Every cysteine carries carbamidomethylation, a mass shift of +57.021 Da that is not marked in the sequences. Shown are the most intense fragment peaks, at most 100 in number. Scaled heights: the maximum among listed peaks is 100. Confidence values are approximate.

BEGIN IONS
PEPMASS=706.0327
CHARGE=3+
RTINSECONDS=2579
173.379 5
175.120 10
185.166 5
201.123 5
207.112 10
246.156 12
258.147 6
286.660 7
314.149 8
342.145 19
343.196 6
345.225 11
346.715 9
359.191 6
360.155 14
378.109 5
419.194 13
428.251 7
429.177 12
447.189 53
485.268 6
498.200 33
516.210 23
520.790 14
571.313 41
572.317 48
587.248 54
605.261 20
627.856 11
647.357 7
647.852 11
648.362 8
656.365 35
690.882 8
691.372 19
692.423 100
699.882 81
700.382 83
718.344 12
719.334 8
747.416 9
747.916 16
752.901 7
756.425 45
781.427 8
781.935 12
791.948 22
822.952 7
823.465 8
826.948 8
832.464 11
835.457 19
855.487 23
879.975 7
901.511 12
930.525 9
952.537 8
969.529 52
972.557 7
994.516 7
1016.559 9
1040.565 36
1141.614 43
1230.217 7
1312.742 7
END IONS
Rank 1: [Gln->pyro-Glu]-QTFSSALSGLTANYPHLVAR 99%
Molecular formula: C95H146N26O29
Theoretical neutral mass: 2115.0749 Da
Explained intensity: 79%
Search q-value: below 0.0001
Protein match: PBP domain-containing protein (FEAC_05050, A0A0D8FYS0)
Organism: Ferrimicrobium acidiphilum
Observed mass: 2115.076 Da
Residues whose order the peaks leave open: Q1-F3, P15-L17
Peaks accounted for: 175.120 = y1, 201.123 = int(LS), 246.156 = y2, 258.147 = int(LSG), 342.145 = b3-H2O, 343.196 = int(GLTA), 345.225 = y3, 346.715 = y6(2+), 359.191 = int(SSAL), 360.155 = b3, 419.194 = a4, 428.251 = y7(2+), 429.177 = b4-H2O, 447.189 = b4, 485.268 = y8(2+), 516.210 = b5-H2O, 520.790 = y9(2+), 571.313 = y10(2+), 587.248 = b6-H2O, 605.261 = b6, 627.856 = y11(2+), 647.357 = y12-H2O(2+), 647.852 = y12-NH3(2+), 656.365 = y12(2+), 690.882 = y13-H2O(2+), 691.372 = y13-NH3(2+), 692.423 = y6, 699.882 = y13(2+), 700.382 = y13(2+) M+1, 718.344 = b7, 747.416 = y14-H2O(2+), 747.916 = y14-NH3(2+), 756.425 = y14(2+), 791.948 = y15(2+), 826.948 = y16-NH3(2+), 835.457 = y16(2+), 855.487 = y7, 969.529 = y8, 994.516 = y19-NH3(2+), 1040.565 = y9, 1141.614 = y10

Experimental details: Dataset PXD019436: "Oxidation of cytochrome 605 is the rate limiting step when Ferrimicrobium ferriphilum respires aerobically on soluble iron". Sample: Ferrimicrobium acidiphilum DSM 19497. Proteolysis: trypsin. Fragment spectra were generated by HCD and measured on Orbitrap Fusion.